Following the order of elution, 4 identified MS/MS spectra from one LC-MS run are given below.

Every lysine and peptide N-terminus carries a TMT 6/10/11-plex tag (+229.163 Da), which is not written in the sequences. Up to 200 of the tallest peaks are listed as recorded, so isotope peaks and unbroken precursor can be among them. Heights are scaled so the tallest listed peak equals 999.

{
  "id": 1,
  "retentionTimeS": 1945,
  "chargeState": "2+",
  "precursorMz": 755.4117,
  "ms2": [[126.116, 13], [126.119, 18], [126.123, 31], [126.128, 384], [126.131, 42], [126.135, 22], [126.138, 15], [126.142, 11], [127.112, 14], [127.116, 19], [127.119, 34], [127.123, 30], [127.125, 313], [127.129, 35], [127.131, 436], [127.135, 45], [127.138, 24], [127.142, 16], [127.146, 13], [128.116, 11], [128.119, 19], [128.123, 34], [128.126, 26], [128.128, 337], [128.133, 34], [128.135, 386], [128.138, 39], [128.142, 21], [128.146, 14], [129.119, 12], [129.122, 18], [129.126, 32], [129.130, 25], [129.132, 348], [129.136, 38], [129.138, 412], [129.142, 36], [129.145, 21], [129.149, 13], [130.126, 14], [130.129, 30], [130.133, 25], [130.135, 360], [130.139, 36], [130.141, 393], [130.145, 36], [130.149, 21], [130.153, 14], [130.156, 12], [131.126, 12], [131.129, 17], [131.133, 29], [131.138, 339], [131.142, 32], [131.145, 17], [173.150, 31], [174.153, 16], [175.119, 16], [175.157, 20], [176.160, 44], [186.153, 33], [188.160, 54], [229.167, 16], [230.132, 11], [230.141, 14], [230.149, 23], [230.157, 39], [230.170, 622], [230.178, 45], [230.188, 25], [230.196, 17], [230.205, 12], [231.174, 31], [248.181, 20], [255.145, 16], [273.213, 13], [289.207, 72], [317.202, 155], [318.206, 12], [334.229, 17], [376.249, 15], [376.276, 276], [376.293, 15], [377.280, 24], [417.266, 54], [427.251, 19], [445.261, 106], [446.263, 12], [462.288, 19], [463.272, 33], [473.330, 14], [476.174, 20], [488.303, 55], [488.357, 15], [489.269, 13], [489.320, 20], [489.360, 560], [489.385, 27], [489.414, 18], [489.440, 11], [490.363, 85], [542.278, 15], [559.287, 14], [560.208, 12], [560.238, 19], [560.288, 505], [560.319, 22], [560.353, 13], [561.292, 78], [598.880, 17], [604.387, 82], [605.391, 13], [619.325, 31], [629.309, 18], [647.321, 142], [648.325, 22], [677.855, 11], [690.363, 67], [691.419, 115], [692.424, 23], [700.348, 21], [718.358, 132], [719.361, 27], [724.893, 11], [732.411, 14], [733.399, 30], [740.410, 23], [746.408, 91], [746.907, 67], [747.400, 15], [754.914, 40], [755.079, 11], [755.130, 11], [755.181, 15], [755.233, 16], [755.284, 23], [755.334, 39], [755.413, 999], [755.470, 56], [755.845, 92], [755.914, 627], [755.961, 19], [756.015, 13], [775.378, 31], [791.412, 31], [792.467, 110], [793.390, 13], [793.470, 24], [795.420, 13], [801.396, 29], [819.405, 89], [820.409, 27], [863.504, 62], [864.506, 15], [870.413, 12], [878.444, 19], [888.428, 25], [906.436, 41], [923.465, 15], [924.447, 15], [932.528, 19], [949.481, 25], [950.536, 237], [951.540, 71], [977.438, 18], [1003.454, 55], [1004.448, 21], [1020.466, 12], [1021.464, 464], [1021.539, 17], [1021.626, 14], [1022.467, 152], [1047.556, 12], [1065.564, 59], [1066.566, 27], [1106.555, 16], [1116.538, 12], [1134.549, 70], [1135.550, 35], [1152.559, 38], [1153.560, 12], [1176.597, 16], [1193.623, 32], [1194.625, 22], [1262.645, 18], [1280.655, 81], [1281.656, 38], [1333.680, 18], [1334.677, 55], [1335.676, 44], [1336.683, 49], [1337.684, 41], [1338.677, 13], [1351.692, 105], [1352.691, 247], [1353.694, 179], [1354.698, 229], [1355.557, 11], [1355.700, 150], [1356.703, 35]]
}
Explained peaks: 126.116 is reporter ion, 126.119 is reporter ion, 126.123 is reporter ion, 126.128 is reporter ion, 126.131 is reporter ion, 126.135 is reporter ion, 127.119 is reporter ion, 127.123 is reporter ion, 127.125 is reporter ion, 127.129 is reporter ion, 127.131 is reporter ion, 127.135 is reporter ion, 127.138 is reporter ion, 128.123 is reporter ion, 128.126 is reporter ion, 128.128 is reporter ion, 128.133 is reporter ion, 128.135 is reporter ion, 128.138 is reporter ion, 128.142 is reporter ion, 129.126 is reporter ion, 129.130 is reporter ion, 129.132 is reporter ion, 129.136 is reporter ion, 129.138 is reporter ion, 129.142 is reporter ion, 129.145 is reporter ion, 130.129 is reporter ion, 130.133 is reporter ion, 130.135 is reporter ion, 130.139 is reporter ion, 130.141 is reporter ion, 130.145 is reporter ion, 130.149 is reporter ion, 131.133 is reporter ion, 131.138 is reporter ion, 131.142 is reporter ion, 131.145 is reporter ion, 230.170 is cleaved tag, 289.207 is a1+, 317.202 is b1+, 318.206 is b1+ isotope, 376.276 is y1+, 377.280 is y1+ isotope, 417.266 is a2+, 427.251 is b2-H2O+, 445.261 is b2+, 446.263 is b2+ isotope, 489.360 is y2+, 542.278 is b3-H2O+, 560.288 is b3+, 561.292 is b3+ isotope, 604.387 is y3+, 605.391 is y3+ isotope, 619.325 is a4+, 629.309 is b4-H2O+, 647.321 is b4+, 648.325 is b4+ isotope, 690.363 is a5+, 691.419 is y4+, 692.424 is y4+ isotope, 700.348 is b5-H2O+, 718.358 is b5+, 719.361 is b5+ isotope, 746.408 is precursor-H2O++, 746.907 is precursor-H2O++ isotope, 755.413 is precursor++, 755.914 is precursor++ isotope, 791.412 is a6+, 792.467 is y5+, 793.470 is y5+ isotope, 801.396 is b6-H2O+, 819.405 is b6+, 820.409 is b6+ isotope, 863.504 is y6+, 864.506 is y6+ isotope, 878.444 is a7+, 888.428 is b7-H2O+, 906.436 is b7+, 932.528 is y7-H2O+, 950.536 is y7+, 951.540 is y7+ isotope, 1003.454 is b8-H2O+, 1021.464 is b8+, 1022.467 is b8+ isotope, 1047.556 is y8-H2O+, 1065.564 is y8+, 1066.566 is y8+ isotope, 1106.555 is a9+, 1116.538 is b9-H2O+, 1134.549 is b9+, 1135.550 is b9+ isotope, 1176.597 is y9-NH3+, 1193.623 is y9+, 1194.625 is y9+ isotope
Peptide call: SQDSATSDLK
Probability correct: 99%
Error: +0.0 ppm
Matched intensity: 78%
Cleavages seen: 9 of 9
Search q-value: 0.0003
Order not shown by the fragments: none

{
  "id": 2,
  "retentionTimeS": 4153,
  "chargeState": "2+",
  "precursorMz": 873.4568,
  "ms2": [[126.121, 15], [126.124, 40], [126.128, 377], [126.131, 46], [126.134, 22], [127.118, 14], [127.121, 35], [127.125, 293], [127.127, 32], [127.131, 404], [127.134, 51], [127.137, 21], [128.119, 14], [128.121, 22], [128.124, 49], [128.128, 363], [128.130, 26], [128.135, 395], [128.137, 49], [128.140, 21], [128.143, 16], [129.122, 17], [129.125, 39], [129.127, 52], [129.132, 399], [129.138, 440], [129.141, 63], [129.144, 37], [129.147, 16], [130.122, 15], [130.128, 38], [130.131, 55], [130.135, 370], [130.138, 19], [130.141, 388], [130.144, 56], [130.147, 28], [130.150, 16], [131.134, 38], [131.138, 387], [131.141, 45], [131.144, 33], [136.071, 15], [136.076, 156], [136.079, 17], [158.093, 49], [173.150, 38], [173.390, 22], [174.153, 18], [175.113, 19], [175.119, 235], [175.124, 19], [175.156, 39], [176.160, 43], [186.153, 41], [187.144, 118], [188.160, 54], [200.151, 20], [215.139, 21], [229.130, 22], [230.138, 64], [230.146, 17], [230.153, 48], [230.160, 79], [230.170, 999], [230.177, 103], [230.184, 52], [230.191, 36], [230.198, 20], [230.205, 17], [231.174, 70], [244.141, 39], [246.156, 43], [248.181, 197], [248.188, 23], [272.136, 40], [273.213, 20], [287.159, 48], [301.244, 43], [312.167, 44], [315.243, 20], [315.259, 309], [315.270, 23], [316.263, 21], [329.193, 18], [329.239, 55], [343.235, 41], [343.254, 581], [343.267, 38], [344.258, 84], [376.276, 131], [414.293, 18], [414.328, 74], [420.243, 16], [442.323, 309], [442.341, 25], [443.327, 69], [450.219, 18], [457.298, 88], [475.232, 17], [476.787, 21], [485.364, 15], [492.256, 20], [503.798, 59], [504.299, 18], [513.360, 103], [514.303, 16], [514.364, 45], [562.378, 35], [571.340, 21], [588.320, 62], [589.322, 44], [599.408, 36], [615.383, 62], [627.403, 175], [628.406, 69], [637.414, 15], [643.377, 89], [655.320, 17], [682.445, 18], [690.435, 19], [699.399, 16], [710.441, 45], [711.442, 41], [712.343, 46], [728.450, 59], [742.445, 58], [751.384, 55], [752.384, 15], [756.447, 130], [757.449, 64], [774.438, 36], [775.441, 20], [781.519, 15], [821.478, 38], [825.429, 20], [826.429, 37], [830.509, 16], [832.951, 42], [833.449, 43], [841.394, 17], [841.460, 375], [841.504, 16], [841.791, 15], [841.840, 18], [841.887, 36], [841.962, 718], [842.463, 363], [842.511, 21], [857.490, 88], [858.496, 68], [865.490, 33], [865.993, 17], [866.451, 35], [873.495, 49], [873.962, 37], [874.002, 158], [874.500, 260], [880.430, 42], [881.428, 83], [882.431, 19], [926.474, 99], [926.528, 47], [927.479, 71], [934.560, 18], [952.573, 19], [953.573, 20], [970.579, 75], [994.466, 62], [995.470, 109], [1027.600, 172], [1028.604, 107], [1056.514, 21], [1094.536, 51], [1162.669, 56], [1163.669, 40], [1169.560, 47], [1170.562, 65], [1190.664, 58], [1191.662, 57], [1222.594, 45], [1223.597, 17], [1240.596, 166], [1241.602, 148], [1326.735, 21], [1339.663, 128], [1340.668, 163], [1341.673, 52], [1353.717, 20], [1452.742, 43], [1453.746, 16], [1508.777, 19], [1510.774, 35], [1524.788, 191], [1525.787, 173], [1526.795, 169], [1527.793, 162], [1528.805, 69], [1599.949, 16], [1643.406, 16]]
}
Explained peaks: 126.121 is reporter ion, 126.124 is reporter ion, 126.128 is reporter ion, 126.131 is reporter ion, 126.134 is reporter ion, 127.118 is reporter ion, 127.121 is reporter ion, 127.125 is reporter ion, 127.127 is reporter ion, 127.131 is reporter ion, 127.134 is reporter ion, 127.137 is reporter ion, 128.121 is reporter ion, 128.124 is reporter ion, 128.128 is reporter ion, 128.130 is reporter ion, 128.135 is reporter ion, 128.137 is reporter ion, 128.140 is reporter ion, 129.125 is reporter ion, 129.127 is reporter ion, 129.132 is reporter ion, 129.138 is reporter ion, 129.141 is reporter ion, 129.144 is reporter ion, 130.128 is reporter ion, 130.131 is reporter ion, 130.135 is reporter ion, 130.138 is reporter ion, 130.141 is reporter ion, 130.144 is reporter ion, 130.147 is reporter ion, 131.134 is reporter ion, 131.138 is reporter ion, 131.141 is reporter ion, 131.144 is reporter ion, 136.076 is immonium Y, 158.093 is y1-NH3+, 175.119 is y1+, 229.130 is y2-NH3+, 230.170 is cleaved tag, 246.156 is y2+, 315.259 is a1+, 316.263 is a1+ isotope, 329.193 is y3-CH4SO+, 343.254 is b1+, 344.258 is b1+ isotope, 414.328 is a2+, 442.323 is b2+, 443.327 is b2+ isotope, 485.364 is a3+, 492.256 is y4-CH4SO+, 513.360 is b3+, 514.364 is b3+ isotope, 599.408 is a4+, 627.403 is b4+, 628.406 is b4+ isotope, 655.320 is y5-CH4SO+, 712.343 is y6-CH4SO+, 728.450 is a5+, 756.447 is b5+, 757.449 is b5+ isotope, 825.429 is y7-CH4SO+, 841.460 is precursor-CH4SO++, 857.490 is b6+, 858.496 is b6+ isotope, 926.474 is y8-CH4SO+, 927.479 is y8-CH4SO+ isotope, 952.573 is b7-H2O+, 953.573 is b7-H2O+ isotope, 970.579 is b7+, 1027.600 is b8+, 1028.604 is b8+ isotope, 1162.669 is a9+, 1163.669 is a9+ isotope, 1169.560 is y10-CH4SO+, 1170.562 is y10-CH4SO+ isotope, 1190.664 is b9+, 1191.662 is b9+ isotope, 1240.596 is y11-CH4SO+, 1241.602 is y11-CH4SO+ isotope, 1339.663 is y12-CH4SO+, 1340.668 is y12-CH4SO+ isotope, 1341.673 is y12-CH4SO+ 2nd isotope, 1353.717 is b10+
Peptide call: LVANETLGYYM[Oxidation]AR
Probability correct: 99%
Error: -1.7 ppm
Matched intensity: 63%
Cleavages seen: 12 of 12
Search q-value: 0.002
Order not shown by the fragments: none

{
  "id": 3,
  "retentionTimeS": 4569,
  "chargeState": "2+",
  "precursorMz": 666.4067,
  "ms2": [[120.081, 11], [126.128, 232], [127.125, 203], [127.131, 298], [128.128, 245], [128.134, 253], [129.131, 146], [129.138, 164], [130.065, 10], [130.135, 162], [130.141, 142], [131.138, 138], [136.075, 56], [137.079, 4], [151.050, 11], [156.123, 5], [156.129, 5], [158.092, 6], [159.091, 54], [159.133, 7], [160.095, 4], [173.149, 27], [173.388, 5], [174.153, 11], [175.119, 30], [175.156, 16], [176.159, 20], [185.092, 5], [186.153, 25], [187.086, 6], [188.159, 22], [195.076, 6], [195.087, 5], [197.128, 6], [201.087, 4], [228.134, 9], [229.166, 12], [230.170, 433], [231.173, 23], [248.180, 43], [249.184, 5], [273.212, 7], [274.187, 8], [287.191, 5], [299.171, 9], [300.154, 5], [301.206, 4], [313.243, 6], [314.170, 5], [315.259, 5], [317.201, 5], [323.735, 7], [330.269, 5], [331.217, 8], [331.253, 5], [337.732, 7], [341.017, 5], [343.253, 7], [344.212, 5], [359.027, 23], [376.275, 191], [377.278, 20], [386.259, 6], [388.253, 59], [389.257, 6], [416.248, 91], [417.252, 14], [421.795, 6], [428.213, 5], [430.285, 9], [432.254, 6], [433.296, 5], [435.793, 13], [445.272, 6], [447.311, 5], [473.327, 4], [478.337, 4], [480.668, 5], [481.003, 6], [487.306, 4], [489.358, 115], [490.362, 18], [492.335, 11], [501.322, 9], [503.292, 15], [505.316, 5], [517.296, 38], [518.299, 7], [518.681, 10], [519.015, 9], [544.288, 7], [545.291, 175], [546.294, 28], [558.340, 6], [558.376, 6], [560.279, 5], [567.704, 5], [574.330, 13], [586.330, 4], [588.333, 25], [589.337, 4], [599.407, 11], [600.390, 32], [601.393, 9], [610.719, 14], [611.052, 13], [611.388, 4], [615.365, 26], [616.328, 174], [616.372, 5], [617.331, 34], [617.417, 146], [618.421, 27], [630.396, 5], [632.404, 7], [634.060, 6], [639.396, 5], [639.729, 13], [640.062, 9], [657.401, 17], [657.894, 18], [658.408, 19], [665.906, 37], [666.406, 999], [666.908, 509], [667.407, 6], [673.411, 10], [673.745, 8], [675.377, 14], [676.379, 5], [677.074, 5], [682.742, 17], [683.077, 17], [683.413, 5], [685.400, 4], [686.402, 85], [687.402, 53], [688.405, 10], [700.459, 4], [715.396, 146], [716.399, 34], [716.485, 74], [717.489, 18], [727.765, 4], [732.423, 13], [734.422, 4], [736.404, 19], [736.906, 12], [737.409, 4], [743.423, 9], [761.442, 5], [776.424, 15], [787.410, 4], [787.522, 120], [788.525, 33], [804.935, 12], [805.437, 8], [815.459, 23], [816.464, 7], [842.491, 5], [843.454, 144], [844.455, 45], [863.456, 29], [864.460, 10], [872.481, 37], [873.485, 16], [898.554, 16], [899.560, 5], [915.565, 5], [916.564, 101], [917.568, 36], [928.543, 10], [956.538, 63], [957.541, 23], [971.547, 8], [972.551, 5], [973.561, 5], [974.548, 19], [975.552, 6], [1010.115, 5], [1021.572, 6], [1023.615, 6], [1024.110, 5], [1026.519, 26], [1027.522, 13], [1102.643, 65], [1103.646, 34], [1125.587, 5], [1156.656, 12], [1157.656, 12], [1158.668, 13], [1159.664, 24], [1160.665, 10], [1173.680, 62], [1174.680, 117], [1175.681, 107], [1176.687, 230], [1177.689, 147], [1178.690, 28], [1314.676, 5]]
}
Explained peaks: 126.128 is reporter ion, 127.125 is reporter ion, 127.131 is reporter ion, 128.128 is reporter ion, 128.134 is reporter ion, 129.131 is reporter ion, 129.138 is reporter ion, 130.135 is reporter ion, 130.141 is reporter ion, 131.138 is reporter ion, 159.091 is immonium W, 160.095 is immonium W isotope, 201.087 is int. EA, 228.134 is int. VQ, 230.170 is cleaved tag, 231.173 is cleaved tag isotope, 299.171 is int. AVQ, 300.154 is int. EAV, 376.275 is y1+, 377.278 is y1+ isotope, 388.253 is a1+, 389.257 is a1+ isotope, 416.248 is b1+, 417.252 is b1+ isotope, 428.213 is int. EAVQ, 489.358 is y2+, 490.362 is y2+ isotope, 517.296 is a2+, 518.299 is a2+ isotope, 545.291 is b2+, 546.294 is b2+ isotope, 588.333 is a3+, 589.337 is a3+ isotope, 599.407 is y3-H2O+, 600.390 is y3-NH3+, 601.393 is y3-NH3+ isotope, 616.328 is b3+, 617.331 is b3+ isotope, 617.417 is y3+, 618.421 is y3+ isotope, 657.401 is precursor-H2O++, 657.894 is precursor-NH3++, 666.406 is precursor++, 666.908 is precursor++ isotope, 667.407 is precursor++ 2nd isotope, 687.402 is a4+, 688.405 is a4+ isotope, 715.396 is b4+, 716.399 is b4+ isotope, 716.485 is y4+, 717.489 is y4+ isotope, 787.522 is y5+, 788.525 is y5+ isotope, 815.459 is a5+, 816.464 is a5+ isotope, 843.454 is b5+, 844.455 is b5+ isotope, 898.554 is y6-H2O+, 899.560 is y6-H2O+ isotope, 916.564 is y6+, 917.568 is y6+ isotope, 928.543 is a6+, 956.538 is b6+, 957.541 is b6+ isotope
Peptide call: WEAVQLK
Probability correct: 99%
Error: -2.0 ppm
Matched intensity: 74%
Cleavages seen: 6 of 6
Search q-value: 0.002
Order not shown by the fragments: none
Looks chimeric with: TVAGGAWVYSTTAAASVR/3 at m/z 666.36, with 175.119 is y1+, 274.187 is y2+, 430.285 is b2+, 432.254 is y4+, 501.322 is b3+, 503.292 is y5+, 558.340 is b4+, 574.330 is y6+, 615.365 is b5+, 675.377 is y7+, 686.402 is b6+, 776.424 is y8+, 863.456 is y9+, 872.481 is b7+, 971.547 is b8+, 1026.519 is y10+, 1125.587 is y11+

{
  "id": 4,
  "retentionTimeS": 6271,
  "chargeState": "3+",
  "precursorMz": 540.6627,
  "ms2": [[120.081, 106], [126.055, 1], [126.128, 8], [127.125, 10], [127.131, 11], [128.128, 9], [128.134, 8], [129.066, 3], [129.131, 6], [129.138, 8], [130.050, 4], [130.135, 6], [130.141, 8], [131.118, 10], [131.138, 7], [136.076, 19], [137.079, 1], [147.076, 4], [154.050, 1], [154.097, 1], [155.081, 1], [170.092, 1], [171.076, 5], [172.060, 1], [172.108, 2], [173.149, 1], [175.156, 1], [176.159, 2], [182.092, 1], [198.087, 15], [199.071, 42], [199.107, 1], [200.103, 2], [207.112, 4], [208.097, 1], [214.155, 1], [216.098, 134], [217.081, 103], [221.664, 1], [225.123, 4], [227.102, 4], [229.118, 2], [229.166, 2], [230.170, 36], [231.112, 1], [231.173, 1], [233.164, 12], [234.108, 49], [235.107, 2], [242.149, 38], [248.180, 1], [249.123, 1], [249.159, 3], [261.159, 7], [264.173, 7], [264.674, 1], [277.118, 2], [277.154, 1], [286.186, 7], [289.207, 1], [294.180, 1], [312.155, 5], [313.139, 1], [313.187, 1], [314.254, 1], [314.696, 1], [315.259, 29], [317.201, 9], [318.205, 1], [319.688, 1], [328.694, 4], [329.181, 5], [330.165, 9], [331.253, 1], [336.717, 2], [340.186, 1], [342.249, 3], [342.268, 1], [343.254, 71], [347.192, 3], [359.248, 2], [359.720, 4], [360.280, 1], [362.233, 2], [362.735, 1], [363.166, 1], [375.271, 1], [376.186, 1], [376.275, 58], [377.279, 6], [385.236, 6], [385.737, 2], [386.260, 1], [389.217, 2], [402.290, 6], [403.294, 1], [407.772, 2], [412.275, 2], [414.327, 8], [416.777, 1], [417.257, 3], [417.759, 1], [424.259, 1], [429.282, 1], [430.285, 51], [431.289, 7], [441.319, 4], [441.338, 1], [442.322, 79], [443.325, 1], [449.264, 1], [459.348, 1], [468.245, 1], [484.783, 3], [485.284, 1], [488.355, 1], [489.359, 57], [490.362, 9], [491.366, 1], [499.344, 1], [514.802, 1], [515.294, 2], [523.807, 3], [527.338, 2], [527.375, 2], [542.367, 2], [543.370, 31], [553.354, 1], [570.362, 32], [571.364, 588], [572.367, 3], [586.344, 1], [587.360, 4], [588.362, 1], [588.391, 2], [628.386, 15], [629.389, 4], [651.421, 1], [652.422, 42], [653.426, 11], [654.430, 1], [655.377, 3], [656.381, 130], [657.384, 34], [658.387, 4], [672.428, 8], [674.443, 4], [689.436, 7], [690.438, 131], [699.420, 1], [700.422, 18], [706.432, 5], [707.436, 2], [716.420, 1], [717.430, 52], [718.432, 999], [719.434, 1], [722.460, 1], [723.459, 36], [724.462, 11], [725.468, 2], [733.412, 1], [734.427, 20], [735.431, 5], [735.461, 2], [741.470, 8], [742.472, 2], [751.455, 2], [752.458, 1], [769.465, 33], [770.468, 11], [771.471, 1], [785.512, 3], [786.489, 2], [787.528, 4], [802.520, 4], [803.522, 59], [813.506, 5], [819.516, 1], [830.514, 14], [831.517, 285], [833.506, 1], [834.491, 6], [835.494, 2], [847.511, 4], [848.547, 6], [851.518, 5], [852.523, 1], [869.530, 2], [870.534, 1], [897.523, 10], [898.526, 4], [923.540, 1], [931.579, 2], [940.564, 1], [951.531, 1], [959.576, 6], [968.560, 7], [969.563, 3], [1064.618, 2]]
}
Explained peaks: 126.128 is reporter ion, 127.125 is reporter ion, 127.131 is reporter ion, 128.128 is reporter ion, 128.134 is reporter ion, 129.131 is reporter ion, 129.138 is reporter ion, 130.135 is reporter ion, 130.141 is reporter ion, 131.138 is reporter ion, 136.076 is immonium Y, 137.079 is immonium Y isotope, 230.170 is cleaved tag, 231.173 is cleaved tag isotope, 289.207 is a1+, 317.201 is b1+, 318.205 is b1+ isotope, 359.248 is y1-NH3+, 362.233 is y4++, 362.735 is y4++ isotope, 376.275 is y1+, 377.279 is y1+ isotope, 402.290 is a2+, 403.294 is a2+ isotope, 412.275 is b2-H2O+, 430.285 is b2+, 431.289 is b2+ isotope, 489.359 is y2+, 490.362 is y2+ isotope, 491.366 is y2+ 2nd isotope, 499.344 is a3+, 527.338 is b3+, 628.386 is a4+, 629.389 is a4+ isotope, 652.422 is y3+, 653.426 is y3+ isotope, 654.430 is y3+ 2nd isotope, 656.381 is b4+, 657.384 is b4+ isotope, 658.387 is b4+ 2nd isotope, 706.432 is y4-NH3+, 707.436 is y4-NH3+ isotope, 723.459 is y4+, 724.462 is y4+ isotope, 725.468 is y4+ 2nd isotope, 741.470 is a5+, 742.472 is a5+ isotope, 751.455 is b5-H2O+, 752.458 is b5-H2O+ isotope, 769.465 is b5+, 770.468 is b5+ isotope, 771.471 is b5+ 2nd isotope, 834.491 is y5-NH3+, 835.494 is y5-NH3+ isotope, 851.518 is y5+, 852.523 is y5+ isotope, 869.530 is a6+, 870.534 is a6+ isotope, 897.523 is b6+, 898.526 is b6+ isotope, 940.564 is a7+, 951.531 is b7-NH3+, 968.560 is b7+, 969.563 is b7+ isotope
Peptide call: SLPELQAYLK
Probability correct: 90%
Error: -2.3 ppm
Matched intensity: 19%
Cleavages seen: 9 of 9
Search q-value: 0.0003
Order not shown by the fragments: none

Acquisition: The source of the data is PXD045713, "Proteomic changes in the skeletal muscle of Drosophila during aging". Source organism: Drosophila melanogaster. Proteins were digested with trypsin. Instrument: Orbitrap Fusion; fragmentation: HCD.